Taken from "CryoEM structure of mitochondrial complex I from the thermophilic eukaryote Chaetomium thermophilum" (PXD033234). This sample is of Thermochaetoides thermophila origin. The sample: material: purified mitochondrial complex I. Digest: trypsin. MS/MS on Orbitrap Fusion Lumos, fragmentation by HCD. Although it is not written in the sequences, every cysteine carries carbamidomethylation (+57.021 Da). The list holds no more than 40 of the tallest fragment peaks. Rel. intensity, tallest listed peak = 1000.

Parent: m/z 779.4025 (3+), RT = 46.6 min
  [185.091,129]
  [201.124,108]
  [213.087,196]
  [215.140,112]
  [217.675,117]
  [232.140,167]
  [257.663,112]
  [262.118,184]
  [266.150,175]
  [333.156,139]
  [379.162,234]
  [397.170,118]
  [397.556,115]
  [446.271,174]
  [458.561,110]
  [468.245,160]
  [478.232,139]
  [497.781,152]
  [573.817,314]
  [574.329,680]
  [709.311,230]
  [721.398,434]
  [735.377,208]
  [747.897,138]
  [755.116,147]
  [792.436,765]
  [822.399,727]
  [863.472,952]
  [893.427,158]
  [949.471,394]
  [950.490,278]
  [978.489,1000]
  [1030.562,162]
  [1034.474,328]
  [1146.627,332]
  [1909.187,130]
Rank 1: GVPPAQDEAIPDPSVAAFGAALSR
Conf.: high, 90%
Alternatives: none found
Modified residues: none
Error: +2.1 ppm
Cleavages seen: 7 of 23
Source protein: Nucleoporin NUP53 (NUP53, G0S156)
Protein positions: 242-265
Species: Chaetomium thermophilum
Precursor neutral mass: 2335.186 Da
Residues the ladder does not order: G1-I10, P11-D12, P13-V15, G19-A20, A21-R24
Marked peaks: 446.271 (y4) | 574.329 (y6 +GA) | 721.398 (y7 +F) | 792.436 (y8 +A) | 863.472 (y9 +A) | 1146.627 (y12 +PSV) | 573.817 (y12++) | 978.489 (b10) | 949.471 (y19-NH3++) | 950.490 (a10) | 185.091 (int PS) | 201.124 (int LS) | 213.087 (int PD) | 266.150 (int PPA) | 397.170 (int PDPS)